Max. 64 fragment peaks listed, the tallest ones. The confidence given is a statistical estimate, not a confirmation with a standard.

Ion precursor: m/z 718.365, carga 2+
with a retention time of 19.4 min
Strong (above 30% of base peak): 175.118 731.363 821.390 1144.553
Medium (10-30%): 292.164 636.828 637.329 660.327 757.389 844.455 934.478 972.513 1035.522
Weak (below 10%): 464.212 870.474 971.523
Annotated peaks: 175.118 is y1 +R, 660.327 is y6, 731.363 is y7 +A, 844.455 is y8 +L, 972.513 is y9 +Q, 1144.553 is y11 +GD, 636.828 is y12^2+ +K, 292.164 is b2 +YK, 464.212 is b4 +GD, 637.329 is y12^2+ isotope
Candidate sequences:
* YKGDQLAAGQ(deam)VER - 0.90
Mods: deamidation on Q10 | Molecular formula: C61H98N18O22 | Matched intensity: 78% | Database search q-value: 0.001 | Precursor neutral mass: 1434.715 Da | Order not fixed by the main ion series: G3-D4, A8-E12

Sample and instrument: The digest was prepared with trypsin. The peptides were measured on Q Exactive.